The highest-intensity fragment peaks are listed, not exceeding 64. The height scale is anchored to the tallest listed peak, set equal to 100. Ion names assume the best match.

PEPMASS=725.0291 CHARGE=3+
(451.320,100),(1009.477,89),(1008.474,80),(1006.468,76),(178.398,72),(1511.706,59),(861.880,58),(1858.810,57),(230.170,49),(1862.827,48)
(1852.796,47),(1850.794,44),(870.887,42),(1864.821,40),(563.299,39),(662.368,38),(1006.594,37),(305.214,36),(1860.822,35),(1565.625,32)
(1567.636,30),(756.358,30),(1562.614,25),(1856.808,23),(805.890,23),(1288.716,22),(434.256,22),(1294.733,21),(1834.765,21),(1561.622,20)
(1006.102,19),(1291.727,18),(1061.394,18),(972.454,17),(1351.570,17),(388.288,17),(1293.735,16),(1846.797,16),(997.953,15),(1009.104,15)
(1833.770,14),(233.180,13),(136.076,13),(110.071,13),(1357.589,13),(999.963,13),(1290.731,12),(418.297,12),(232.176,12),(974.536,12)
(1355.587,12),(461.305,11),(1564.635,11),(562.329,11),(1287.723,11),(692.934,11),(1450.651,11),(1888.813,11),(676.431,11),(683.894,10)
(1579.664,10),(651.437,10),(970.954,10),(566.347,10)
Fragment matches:
y1: 451.320
y2: 566.347
y9: 1511.706
y9++: 756.358
y10++: 805.890
b1: 434.256
b2: 563.299
b3: 662.368
immonium Y: 136.076
tag ion: 305.214
Ranking:
1. [TMTpro]-EEVPGWQEYYDK[TMTpro] plus a sodium ion in place of a proton (+21.982 Da), site not determined (toss-up, 40%)

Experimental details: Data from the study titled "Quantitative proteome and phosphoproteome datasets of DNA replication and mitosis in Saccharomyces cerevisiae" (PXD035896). The sample was prepared from Saccharomyces cerevisiae. The study profiles proteome and phosphoproteome changes during S-phase progression and mitotic arrest in budding yeast. Triplicate cultures were synchronized in G1 with alpha factor and released into fresh medium (harvested at 30 and 40 min, early and late S-phase) or into nocodazole (harvested at 90 min, mitotic arrest). Samples were multiplexed with TMT isobaric tags. The sample: strain: W303; material: cells; genotype: wild type; medium: YEPD (yeast extract, peptone, glucose); method: TMT isobaric labelling. Proteolysis was carried out with trypsin. The experiment used HCD for fragmentation.